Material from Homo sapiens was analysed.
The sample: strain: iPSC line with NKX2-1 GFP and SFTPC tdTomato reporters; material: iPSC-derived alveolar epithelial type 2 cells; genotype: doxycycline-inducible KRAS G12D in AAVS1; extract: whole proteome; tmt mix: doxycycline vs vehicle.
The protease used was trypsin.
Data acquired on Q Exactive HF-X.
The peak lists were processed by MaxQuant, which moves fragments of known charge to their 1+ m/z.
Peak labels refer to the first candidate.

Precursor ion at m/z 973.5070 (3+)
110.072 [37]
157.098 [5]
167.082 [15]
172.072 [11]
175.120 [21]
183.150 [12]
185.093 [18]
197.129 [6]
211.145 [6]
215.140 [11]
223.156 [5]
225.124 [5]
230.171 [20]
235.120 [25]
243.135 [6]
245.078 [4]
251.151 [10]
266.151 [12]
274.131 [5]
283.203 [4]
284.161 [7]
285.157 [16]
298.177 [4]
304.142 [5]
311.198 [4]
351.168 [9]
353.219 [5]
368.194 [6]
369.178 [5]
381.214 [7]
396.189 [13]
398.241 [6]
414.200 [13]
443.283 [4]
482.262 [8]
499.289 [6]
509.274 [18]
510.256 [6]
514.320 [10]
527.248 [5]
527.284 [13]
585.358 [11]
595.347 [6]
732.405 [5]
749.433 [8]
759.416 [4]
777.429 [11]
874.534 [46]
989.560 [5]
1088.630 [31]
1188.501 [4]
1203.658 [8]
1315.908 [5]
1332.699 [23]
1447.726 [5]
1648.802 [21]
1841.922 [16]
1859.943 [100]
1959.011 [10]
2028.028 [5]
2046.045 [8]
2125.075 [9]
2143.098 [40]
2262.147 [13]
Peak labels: {"175.120": "y1 +R", "874.534": "y5", "989.560": "y6 +D", "1088.630": "y7 +V", "1203.658": "y8 +D", "1332.699": "y9 +E", "1447.726": "y10 +D", "1648.802": "y12 +SN", "243.135": "b2 +EI", "414.200": "b4 +GN", "527.284": "b5 +L", "777.429": "b7 +LH", "1841.922": "y14-NH3", "2028.028": "y16-NH3", "2125.075": "y17-NH3", "2262.147": "y18-NH3", "225.124": "b2-H2O", "396.189": "b4-H2O", "509.274": "b5-H2O", "510.256": "b5-NH3", "759.416": "b7-H2O", "215.140": "a2", "499.289": "a5", "749.433": "a7", "157.098": "internal PS-CO", "167.082": "internal PS-H2O", "172.072": "internal GN", "183.150": "internal PI-CO", "185.093": "internal PS", "197.129": "internal VP", "211.145": "internal PI", "223.156": "internal LH-CO", "235.120": "internal HP", "245.078": "internal DE", "251.151": "internal LH", "266.151": "internal PSV-H2O", "284.161": "internal PSV", "285.157": "internal IGN", "298.177": "internal PIS", "381.214": "internal PSVP", "398.241": "internal IGNL", "527.248": "internal PISND", "110.072": "H immonium", "230.171": "intact tag"}
Possible identities:
#1 EIGNLLHPSVPISNDEDVDNK[TMT6plex]VER - 0.99
Modified residues: a TMT 6/10/11-plex tag on K21; Chemical formula: C122[13C]4H205N34[15N]O44; Precursor mass error: +0.3 ppm; Intensity explained: 68%; Bond coverage: 12 of 23; From protein: Serine--tRNA ligase, cytoplasmic (SARS1, P49591); Species: Homo sapiens; Observed mass: 2917.499 Da; Order not fixed by the main ion series: E1-I2, G3-N4, L6-H7, P8-I12, S13-N14, N20-E23